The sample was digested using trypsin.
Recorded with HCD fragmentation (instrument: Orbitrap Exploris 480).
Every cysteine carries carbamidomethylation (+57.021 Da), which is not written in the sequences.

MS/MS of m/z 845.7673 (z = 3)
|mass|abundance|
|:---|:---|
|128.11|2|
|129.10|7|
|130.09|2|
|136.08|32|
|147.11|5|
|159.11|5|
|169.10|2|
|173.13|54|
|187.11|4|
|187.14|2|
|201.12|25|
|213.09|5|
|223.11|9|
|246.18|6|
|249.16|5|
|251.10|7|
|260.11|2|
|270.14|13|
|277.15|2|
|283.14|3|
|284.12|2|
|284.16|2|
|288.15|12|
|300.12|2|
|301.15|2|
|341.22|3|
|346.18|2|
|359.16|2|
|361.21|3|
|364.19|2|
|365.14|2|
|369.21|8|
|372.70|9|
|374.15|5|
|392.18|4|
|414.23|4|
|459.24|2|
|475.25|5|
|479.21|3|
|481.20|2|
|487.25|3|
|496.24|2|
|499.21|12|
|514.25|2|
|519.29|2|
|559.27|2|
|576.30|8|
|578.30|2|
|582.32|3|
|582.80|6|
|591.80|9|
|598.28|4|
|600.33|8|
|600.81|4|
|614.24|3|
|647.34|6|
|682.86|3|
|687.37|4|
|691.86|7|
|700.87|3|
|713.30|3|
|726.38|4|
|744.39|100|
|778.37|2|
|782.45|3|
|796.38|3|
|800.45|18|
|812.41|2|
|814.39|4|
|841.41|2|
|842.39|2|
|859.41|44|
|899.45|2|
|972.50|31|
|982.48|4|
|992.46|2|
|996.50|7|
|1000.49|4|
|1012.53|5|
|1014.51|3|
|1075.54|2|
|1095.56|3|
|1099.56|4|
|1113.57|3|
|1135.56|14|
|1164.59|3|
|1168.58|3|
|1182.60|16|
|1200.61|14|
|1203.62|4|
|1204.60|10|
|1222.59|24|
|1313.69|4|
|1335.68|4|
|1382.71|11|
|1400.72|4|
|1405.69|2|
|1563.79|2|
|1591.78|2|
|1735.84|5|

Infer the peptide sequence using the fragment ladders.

With m/z 845.7673 and charge 3+, the precursor has a neutral mass of 2534.280 Da.

Beginning at water plus a proton (19.018), read the y ions from the C-terminus:
y1 147.11: +128.09 = K
y2 246.18: +99.07 = V
y3 361.21: +115.03 = D
y4 475.25: +114.04 = N
y5 576.30: +101.05 = T
y6 647.34: +71.04 = A
y7 744.39: +97.05 = P
y8 859.41: +115.02 = D
y9 972.50: +113.09 = L/I
y10 1135.56: +163.06 = Y
y11 1222.59: +87.03 = S
y12 1335.68: +113.09 = L/I
y 1735.84: +400.16 = an unresolved gap
From the last y ion to the intact peptide (MH+): 799.45 = an unresolved gap

b series from the N-terminal end, starting value H+ (1.007):
b2 201.12: +200.11 = a gap, perhaps L/I + S, or T + V
b3 288.15: +87.03 = S
b 559.27: +271.12 = a gap, perhaps D + R
b 687.37: +128.10 = K
b 800.45: +113.08 = L/I
b 1012.53: +212.08 = a gap, perhaps D + P
b 1099.56: +87.03 = S
b 1200.61: +101.05 = T
b 1313.69: +113.08 = L/I
b 1400.72: +87.03 = S
b 1563.79: +163.07 = Y

So far the sequence reads [200.11]S[271.12]KL[212.08]STLSYLDPATNDVK, with masses in place of the unread parts. L is written for L/I.

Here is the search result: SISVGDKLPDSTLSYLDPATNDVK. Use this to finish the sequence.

Gap 200.11 -> SI (200.116)
Gap 271.12 -> VGD (271.117)
Gap 212.08 -> PD (212.080)
The whole peptide comes to 2534.275 Da, against 2534.280 measured.

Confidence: near certain
Identified fragments: 129.10 -> y1-H2O | 130.09 -> y1-NH3 | 136.08 -> immonium Y | 147.11 -> y1 | 159.11 -> internal SV-CO | 169.10 -> internal PA | 173.13 -> a2 | 187.11 -> internal SV | 201.12 -> b2 | 213.09 -> internal PD | 223.11 -> internal SY-CO | 246.18 -> y2 | 249.16 -> internal YL-CO | 251.10 -> internal SY | 270.14 -> b3-H2O | 277.15 -> internal YL | 284.12 -> internal DPA | 288.15 -> b3 | 300.12 -> internal PDS | 301.15 -> internal GDK | 359.16 -> internal SVGD | 361.21 -> y3 | 364.19 -> y7-NH3(2+) | 369.21 -> b4-H2O | 372.70 -> y7(2+) | 392.18 -> internal YLD | 414.23 -> internal GDKL | 475.25 -> y4 | 479.21 -> internal SYLD | 499.21 -> internal PATND | 514.25 -> internal PDSTL | 559.27 -> b6 | 576.30 -> y5 | 591.80 -> b12-H2O(2+) | 598.28 -> internal PATNDV | 600.81 -> b12(2+) | 647.34 -> y6 | 687.37 -> b7 | 691.86 -> b14-H2O(2+) | 700.87 -> b14(2+) | 726.38 -> y7-H2O | 744.39 -> y7 | 782.45 -> b8-H2O | 800.45 -> b8 | 841.41 -> y8-H2O | 842.39 -> y8-NH3 | 859.41 -> y8 | 972.50 -> y9 | 1012.53 -> b10 | 1099.56 -> b11 | 1135.56 -> y10 | 1182.60 -> b12-H2O | 1200.61 -> b12 | 1222.59 -> y11 | 1313.69 -> b13 | 1335.68 -> y12 | 1382.71 -> b14-H2O | 1400.72 -> b14 | 1563.79 -> b15 | 1735.84 -> y16